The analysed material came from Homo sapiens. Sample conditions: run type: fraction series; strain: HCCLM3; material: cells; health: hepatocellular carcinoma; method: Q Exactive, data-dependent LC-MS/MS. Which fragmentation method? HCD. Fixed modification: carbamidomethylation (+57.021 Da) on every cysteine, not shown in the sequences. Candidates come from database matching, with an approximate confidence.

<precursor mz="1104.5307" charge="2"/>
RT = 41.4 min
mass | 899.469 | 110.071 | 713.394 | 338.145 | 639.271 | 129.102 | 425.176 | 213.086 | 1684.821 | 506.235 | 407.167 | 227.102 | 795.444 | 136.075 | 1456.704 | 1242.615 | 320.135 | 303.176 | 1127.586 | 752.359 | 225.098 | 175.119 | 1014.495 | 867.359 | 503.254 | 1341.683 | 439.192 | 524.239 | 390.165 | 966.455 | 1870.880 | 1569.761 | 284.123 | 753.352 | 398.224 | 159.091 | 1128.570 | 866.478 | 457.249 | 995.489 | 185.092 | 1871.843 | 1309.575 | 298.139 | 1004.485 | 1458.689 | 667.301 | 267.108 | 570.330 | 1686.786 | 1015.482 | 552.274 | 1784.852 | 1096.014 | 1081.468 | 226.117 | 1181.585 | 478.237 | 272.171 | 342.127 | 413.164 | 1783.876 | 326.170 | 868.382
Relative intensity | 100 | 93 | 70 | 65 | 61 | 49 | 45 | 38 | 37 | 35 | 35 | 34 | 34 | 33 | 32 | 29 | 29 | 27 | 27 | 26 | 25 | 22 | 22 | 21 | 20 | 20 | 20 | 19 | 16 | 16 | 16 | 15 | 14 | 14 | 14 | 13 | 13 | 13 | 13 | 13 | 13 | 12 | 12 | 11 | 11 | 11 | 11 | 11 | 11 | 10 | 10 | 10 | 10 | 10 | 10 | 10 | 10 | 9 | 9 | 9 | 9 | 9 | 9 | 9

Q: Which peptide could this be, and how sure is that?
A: AEHSVDIDVDIDWPIAEQR
Assignment confidence: very high

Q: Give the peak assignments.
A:
| m/z | ion |
|---|---|
| 110.071 | Imm-H |
| 159.091 | Imm-W |
| 175.119 | y_1+ |
| 225.098 | internal-HS |
| 267.108 | internal-EH |
| 303.176 | y_2+ |
| 320.135 | b_3-H2O+ |
| 338.145 | b_3+ |
| 407.167 | b_4-H2O+ |
| 425.176 | b_4+ |
| 439.192 | internal-HSVD |
| 503.254 | y_4+ |
| 506.235 | b_5-H2O+ |
| 524.239 | b_5+ |
| 639.271 | b_6+ |
| 713.394 | y_6+ |
| 752.359 | b_7+ |
| 899.469 | y_7+ |
| 966.455 | b_9+ |
| 995.489 | y_17-H2O++ |
| 1004.485 | y_17++ |
| 1014.495 | y_8+ |
| 1081.468 | b_10+ |
| 1096.014 | precursor-NH3++ |
| 1127.586 | y_9+ |
| 1242.615 | y_10+ |
| 1309.575 | b_12+ |
| 1341.683 | y_11+ |
| 1456.704 | y_12+ |
| 1569.761 | y_13+ |
| 1684.821 | y_14+ |
| 1783.876 | y_15+ |

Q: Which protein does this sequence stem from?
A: N-acylneuraminate cytidylyltransferase (CMAS, Q8NFW8), residues 242 to 260.

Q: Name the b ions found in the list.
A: b3, b4, b5, b6, b7, b9, b10 and b12.